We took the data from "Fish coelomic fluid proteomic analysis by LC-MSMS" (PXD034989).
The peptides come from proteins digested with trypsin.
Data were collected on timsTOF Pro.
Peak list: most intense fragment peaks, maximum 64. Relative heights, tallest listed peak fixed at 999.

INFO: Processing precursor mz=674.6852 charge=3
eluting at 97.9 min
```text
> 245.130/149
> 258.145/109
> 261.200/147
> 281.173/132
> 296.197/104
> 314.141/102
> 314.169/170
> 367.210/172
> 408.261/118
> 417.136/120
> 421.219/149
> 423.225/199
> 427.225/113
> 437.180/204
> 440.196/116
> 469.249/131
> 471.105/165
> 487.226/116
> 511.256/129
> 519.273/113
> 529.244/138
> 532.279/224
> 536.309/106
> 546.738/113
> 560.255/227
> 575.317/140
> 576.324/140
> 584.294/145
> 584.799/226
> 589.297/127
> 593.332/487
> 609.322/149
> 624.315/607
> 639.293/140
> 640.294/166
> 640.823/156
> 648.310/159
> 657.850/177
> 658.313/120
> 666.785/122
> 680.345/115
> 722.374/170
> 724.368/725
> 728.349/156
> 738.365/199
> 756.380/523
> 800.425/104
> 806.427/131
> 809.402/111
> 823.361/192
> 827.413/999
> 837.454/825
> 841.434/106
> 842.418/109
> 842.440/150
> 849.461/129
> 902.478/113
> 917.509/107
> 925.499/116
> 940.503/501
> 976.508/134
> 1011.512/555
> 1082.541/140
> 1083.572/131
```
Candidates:
1) VPVTETEALASSLMGIFEK (confident)
PTMs: none
Calculated mass: 2021.0391 Da
Precursor error: -2.6 ppm
Matched intensity: 48%
Observed mass: 2021.034 Da
Residues the ladder does not order: V1-V3, T4-E7, F17-K19
Marked peaks:
- internal LM, 245.130
- y2-H2O+, 258.145
- b3+, 296.197
- internal EAL, 314.169
- y3+, 423.225
- y4-NH3+, 519.273
- y4+, 536.309
- y5-H2O+, 575.317
- y5+, 593.332
- b6-H2O+, 609.322
- y6+, 724.368
- b7-H2O+, 738.365
- b7+, 756.380
- b8-H2O+, 809.402
- b8+, 827.413
- y7+, 837.454
- b9+, 940.503
- y9+, 1011.512
- y10+, 1082.541